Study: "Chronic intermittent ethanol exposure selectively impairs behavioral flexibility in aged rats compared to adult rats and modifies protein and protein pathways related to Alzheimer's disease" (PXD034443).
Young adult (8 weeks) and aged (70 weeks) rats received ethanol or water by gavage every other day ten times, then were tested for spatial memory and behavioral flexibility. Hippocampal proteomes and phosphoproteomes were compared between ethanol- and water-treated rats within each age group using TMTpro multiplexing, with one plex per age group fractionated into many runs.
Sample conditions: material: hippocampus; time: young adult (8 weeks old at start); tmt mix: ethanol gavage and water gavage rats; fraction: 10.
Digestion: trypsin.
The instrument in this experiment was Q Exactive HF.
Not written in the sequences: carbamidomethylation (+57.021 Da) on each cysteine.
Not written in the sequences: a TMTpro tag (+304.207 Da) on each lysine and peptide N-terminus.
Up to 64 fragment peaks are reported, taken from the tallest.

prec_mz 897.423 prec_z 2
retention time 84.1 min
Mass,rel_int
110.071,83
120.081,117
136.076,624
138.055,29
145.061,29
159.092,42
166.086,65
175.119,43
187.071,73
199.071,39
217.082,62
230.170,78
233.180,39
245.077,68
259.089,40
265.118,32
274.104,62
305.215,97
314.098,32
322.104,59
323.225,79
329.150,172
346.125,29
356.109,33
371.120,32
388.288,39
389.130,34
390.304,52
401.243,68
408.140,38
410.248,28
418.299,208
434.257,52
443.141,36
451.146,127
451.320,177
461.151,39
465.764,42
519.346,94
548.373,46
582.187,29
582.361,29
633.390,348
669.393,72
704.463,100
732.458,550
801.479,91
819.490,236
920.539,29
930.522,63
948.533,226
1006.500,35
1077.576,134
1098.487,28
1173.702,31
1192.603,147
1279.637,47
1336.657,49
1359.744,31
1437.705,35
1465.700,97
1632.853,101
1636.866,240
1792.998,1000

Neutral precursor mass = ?
Result 1792.831 Da; calc: (m/z − 1.00728) × 2.

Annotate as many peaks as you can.
120.081 (immonium F), 136.076 (immonium Y), 145.061 (int(SG)), 166.086 (y1), 187.071 (int(GE)), 199.071 (int(SE-H2O)), 217.082 (int(SE)), 245.077 (int(ED)), 274.104 (int(SGE)), 305.215 (cleaved tag), 329.150 (y2), 346.125 (int(SEE)), 389.130 (int(EDSG)), 390.304 (a1), 418.299 (b1), 461.151 (int(SEED)), 519.346 (b2), 633.390 (b3), 704.463 (a4), 732.458 (b4), 801.479 (b5-H2O), 819.490 (b5), 920.539 (a6), 930.522 (b6-H2O), 948.533 (b6), 1077.576 (b7), 1192.603 (b8), 1279.637 (b9), 1336.657 (b10), 1437.705 (a11), 1465.700 (b11)

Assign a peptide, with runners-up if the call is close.
ITNVSEEDSGEYF (0.99)

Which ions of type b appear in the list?
b1, b2, b3, b4, b5, b6, b7, b8, b9, b10 and b11.

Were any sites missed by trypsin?
Zero.